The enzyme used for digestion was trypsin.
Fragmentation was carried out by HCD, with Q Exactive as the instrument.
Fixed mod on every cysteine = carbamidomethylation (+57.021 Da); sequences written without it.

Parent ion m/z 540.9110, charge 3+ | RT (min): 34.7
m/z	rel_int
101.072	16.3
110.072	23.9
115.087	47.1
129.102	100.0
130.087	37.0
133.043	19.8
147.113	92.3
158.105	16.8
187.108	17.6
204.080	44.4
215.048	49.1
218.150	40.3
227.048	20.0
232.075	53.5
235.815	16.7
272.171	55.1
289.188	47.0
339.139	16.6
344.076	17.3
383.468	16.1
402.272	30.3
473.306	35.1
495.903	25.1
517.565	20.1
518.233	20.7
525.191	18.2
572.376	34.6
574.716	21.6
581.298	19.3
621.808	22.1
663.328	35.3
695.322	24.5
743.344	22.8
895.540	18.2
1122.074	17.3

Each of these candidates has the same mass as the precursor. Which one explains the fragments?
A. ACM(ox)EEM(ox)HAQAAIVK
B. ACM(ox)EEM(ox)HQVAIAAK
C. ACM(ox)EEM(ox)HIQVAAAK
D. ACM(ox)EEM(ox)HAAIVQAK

ACM(ox)EEM(ox)HQVAIAAK, option B.

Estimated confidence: very high
Matched peaks:
Imm-Q	101.07
Imm-H	110.07
y1-18	129.10
y1-17	130.09
Imm-C(cam)	133.04
y1	147.11
a2	204.08
y2	218.15
b2	232.08
y3	289.19
y4	402.27
y5	473.31
y6	572.38
b9^2	574.72
y11^2	621.81
y12-64^2	663.33
y12^2	695.32